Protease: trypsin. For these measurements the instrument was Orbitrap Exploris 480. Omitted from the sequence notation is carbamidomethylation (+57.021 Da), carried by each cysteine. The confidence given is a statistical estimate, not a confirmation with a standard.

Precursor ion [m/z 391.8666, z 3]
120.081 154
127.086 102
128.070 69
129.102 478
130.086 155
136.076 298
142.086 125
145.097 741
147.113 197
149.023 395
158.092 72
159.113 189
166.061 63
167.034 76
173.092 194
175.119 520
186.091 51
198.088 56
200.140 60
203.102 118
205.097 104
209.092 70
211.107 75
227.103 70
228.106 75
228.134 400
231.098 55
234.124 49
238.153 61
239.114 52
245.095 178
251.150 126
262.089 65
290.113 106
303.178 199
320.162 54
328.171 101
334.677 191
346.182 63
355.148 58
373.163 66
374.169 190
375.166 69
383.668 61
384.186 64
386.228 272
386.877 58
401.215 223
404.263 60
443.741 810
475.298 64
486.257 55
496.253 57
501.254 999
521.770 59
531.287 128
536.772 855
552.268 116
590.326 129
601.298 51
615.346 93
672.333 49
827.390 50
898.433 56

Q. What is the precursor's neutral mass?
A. The m/z less the proton mass (1.00728), all multiplied by 3, is 1172.578 Da.

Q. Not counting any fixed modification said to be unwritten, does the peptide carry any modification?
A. No, there is none to report.

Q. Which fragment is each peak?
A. y8++ (501.25); y9++ (536.77); y7++ (443.74); a2 (145.10); y1 (175.12); y6++ (386.23); y3 (401.22); b2 (173.09); y5 (615.35); y1-NH3 (158.09); int. PE (227.10); int. PE-H2O (209.09); y3-NH3 (384.19); b6 (672.33)

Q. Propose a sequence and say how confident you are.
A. TADDRITPER
Posterior probability: 99%
Close rivals: none found